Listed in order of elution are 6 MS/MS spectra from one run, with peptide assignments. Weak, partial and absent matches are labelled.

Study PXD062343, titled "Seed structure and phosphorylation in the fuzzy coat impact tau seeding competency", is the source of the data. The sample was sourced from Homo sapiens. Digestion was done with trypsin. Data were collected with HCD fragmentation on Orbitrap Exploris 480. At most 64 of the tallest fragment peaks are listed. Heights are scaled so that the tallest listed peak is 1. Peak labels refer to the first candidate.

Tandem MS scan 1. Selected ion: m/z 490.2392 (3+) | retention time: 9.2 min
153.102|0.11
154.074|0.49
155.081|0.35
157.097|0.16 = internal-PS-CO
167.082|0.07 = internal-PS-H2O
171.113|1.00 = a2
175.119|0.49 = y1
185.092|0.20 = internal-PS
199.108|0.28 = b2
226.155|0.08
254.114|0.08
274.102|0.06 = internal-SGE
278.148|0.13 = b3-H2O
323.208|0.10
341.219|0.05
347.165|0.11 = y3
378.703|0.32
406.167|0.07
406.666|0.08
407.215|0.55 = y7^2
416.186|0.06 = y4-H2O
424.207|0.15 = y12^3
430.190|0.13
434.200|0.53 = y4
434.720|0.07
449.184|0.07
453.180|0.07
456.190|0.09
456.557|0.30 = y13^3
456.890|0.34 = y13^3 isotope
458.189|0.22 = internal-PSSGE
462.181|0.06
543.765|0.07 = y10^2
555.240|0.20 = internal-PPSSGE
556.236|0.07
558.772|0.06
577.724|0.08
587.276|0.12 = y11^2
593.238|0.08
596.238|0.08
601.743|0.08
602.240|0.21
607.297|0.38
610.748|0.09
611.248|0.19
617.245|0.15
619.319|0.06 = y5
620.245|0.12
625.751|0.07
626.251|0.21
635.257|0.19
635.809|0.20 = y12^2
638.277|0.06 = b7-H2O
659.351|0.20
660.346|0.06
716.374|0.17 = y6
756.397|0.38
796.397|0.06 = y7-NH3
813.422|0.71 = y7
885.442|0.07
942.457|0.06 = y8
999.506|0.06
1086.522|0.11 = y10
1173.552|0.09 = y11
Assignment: TPPSSGEPPK(cam)SGDR - 0.75

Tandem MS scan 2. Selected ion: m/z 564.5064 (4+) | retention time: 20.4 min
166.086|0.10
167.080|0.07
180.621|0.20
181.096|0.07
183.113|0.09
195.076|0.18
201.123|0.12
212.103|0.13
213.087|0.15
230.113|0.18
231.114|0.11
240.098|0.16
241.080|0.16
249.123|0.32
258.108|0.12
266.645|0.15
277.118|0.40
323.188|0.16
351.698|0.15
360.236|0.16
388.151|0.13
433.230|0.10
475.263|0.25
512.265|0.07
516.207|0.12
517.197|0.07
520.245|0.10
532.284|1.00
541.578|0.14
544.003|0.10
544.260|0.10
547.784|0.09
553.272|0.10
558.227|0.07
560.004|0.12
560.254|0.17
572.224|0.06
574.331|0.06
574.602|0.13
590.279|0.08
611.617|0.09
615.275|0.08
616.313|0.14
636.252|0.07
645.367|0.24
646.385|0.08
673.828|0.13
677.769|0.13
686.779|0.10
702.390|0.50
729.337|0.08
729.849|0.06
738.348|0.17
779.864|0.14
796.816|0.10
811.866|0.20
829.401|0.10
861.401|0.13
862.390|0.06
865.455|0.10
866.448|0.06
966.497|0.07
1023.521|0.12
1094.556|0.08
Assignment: unidentified

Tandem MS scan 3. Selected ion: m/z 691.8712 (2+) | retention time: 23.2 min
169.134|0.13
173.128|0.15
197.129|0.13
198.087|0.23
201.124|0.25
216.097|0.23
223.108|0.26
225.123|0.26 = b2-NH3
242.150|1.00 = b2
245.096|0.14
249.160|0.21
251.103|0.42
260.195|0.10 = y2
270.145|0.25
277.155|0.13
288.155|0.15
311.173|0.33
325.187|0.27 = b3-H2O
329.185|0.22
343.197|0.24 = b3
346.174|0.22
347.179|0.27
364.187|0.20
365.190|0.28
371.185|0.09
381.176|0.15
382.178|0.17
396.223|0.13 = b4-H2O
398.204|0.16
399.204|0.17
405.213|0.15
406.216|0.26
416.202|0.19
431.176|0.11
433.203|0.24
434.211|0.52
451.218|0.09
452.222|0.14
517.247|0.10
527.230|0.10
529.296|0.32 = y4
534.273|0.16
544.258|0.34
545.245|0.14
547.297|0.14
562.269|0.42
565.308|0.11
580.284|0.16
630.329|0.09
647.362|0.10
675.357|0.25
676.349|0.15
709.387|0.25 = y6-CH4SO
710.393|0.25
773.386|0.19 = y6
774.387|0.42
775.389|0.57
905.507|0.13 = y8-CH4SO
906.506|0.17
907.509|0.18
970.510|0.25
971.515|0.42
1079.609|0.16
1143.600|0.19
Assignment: LQTAPVPM(ox)PD(cam)LK - 0.35

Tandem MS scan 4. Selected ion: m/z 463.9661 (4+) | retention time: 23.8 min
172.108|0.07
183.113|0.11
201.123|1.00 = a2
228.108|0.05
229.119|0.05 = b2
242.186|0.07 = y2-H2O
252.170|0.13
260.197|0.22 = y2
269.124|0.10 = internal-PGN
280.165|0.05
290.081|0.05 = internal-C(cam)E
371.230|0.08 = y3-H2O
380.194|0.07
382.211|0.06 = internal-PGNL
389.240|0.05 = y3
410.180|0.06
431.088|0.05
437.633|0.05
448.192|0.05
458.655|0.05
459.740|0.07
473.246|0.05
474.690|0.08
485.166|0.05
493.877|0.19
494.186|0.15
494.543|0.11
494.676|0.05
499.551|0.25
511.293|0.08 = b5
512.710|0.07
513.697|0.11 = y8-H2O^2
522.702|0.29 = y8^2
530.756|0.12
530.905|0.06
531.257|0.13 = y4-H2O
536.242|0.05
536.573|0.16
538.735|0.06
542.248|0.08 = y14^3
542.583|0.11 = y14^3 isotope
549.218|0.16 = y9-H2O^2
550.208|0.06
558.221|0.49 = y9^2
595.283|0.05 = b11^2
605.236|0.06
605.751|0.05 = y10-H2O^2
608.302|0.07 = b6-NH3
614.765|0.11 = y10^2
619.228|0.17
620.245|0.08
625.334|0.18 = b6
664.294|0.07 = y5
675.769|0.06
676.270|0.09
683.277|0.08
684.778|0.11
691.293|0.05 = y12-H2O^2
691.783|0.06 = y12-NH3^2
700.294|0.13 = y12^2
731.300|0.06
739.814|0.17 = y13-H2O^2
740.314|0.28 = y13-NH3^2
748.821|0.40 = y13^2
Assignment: DLKPGNLAVNEDC(cam)ELK with a calcium ion in place of two protons (+37.947 Da); the site is not settled - 0.90

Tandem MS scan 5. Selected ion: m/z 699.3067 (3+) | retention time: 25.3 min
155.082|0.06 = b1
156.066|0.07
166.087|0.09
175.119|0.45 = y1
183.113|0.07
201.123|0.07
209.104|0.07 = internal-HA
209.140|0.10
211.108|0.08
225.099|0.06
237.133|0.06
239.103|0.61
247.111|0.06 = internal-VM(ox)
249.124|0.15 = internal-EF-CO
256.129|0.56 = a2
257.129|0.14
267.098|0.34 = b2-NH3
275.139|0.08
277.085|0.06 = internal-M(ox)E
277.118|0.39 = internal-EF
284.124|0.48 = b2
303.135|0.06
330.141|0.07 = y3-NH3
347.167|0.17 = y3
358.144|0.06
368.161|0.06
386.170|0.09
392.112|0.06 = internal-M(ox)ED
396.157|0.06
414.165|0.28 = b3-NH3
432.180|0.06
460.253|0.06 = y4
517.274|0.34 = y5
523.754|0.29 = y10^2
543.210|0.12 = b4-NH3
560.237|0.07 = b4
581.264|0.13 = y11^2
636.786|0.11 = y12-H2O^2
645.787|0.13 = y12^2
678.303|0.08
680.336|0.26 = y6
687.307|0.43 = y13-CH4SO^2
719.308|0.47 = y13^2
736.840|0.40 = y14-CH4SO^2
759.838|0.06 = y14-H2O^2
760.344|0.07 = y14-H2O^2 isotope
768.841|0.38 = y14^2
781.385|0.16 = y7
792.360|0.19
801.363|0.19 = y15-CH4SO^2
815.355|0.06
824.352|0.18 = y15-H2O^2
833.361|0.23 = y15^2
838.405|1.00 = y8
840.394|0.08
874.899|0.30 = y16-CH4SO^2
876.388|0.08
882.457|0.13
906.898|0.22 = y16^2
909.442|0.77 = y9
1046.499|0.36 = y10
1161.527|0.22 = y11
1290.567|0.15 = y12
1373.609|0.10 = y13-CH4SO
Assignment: (+26)-QEFEVM(ox)EDHAGTYGLGDR - 0.75

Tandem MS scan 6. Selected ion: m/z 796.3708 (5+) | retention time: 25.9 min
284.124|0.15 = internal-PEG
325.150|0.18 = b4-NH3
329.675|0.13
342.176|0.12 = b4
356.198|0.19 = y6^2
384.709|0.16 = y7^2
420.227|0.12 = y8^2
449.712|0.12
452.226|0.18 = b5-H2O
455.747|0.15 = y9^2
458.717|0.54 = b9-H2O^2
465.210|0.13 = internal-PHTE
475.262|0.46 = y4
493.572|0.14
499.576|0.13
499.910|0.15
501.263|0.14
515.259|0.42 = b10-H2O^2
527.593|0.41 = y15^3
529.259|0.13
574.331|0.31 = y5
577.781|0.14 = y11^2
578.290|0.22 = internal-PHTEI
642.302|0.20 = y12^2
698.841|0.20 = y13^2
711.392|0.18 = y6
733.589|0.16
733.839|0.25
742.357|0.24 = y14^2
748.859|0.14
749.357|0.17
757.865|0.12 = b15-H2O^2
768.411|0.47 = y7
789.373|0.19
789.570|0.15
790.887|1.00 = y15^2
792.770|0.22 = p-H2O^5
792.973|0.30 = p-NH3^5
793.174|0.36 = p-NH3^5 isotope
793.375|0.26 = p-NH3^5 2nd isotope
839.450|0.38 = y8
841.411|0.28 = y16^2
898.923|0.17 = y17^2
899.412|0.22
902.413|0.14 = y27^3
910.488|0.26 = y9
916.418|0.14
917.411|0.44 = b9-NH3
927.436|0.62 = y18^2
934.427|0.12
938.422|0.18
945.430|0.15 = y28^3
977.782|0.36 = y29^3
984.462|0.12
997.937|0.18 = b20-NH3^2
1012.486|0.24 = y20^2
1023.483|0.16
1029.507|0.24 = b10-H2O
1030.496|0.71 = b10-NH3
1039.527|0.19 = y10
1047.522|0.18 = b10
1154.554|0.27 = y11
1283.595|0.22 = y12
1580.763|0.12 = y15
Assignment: QAAAQPHTEIPEGTTAEEAGIGDTPSLEDEAAGHVTQAR with a sodium ion in place of a proton (+21.982 Da) (unlocalised) - 0.90
Protein's organism: Homo sapiens